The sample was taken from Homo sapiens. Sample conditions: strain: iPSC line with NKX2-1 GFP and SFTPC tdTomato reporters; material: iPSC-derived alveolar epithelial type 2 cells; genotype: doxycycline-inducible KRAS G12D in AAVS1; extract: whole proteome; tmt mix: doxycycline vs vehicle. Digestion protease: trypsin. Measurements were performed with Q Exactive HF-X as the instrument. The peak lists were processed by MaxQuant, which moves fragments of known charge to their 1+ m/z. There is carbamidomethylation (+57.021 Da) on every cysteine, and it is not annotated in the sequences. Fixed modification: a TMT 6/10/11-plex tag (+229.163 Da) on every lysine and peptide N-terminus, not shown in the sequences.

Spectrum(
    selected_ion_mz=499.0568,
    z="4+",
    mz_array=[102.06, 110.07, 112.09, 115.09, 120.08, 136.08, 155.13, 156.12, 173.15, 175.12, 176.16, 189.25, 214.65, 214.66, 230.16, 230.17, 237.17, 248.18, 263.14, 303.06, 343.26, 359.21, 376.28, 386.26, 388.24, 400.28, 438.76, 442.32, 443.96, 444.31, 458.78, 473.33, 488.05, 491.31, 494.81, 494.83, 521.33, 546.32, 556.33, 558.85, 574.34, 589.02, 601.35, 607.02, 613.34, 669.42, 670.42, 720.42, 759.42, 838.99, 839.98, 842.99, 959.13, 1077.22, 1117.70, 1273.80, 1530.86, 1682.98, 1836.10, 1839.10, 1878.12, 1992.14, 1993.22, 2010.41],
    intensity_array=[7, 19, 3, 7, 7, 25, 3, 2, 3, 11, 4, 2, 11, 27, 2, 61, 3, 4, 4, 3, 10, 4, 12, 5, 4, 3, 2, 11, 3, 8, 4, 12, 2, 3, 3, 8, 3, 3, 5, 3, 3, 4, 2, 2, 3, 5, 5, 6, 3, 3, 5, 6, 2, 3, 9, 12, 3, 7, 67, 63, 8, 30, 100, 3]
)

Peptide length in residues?
Peptide length = 11 residues.

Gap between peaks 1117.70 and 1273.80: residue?
The match is arginine (R): gap 156.10, residue mass 156.10.

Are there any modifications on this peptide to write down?
The answer is no.

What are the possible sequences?
1. LVYDRETGKPK | very high

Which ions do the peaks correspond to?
{"p": 1993.22, "tag ion": 230.17, "immonium Y": 136.08, "y2": 473.33, "y7": 1273.80, "y1": 376.28, "b2": 442.32, "b1": 343.26, "y6": 1117.70, "y5++": 494.83, "y4++": 444.31, "immonium E": 102.06, "b4": 720.42, "y2++": 237.17, "immonium R-NH3": 112.09, "b5++": 438.76}